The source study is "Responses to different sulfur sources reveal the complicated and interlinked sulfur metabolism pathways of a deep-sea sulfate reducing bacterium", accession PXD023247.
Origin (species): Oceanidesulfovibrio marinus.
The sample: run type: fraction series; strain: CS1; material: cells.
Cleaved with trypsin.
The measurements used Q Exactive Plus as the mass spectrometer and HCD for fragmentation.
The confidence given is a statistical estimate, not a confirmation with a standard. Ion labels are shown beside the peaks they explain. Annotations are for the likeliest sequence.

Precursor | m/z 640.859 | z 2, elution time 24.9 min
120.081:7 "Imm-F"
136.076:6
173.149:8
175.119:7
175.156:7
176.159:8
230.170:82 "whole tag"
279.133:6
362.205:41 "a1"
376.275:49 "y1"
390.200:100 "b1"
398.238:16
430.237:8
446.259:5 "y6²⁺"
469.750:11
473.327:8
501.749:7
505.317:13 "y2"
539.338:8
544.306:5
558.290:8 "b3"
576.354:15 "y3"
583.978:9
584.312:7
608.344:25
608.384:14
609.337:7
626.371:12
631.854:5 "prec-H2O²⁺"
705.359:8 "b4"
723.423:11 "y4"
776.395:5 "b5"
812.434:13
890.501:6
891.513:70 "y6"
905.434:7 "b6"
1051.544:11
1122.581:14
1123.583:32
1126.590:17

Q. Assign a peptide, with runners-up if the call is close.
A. [TMT6plex]-C[Carbamidomethyl]PAFAEK[TMT6plex]
Confidence: 99%

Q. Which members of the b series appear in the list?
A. b1, b3, b4, b5 and b6.

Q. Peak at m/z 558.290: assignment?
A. Identity of m/z 558.290: b3 - the first 3 residues (CPA), charge 1+.

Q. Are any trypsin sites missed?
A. Count: 0.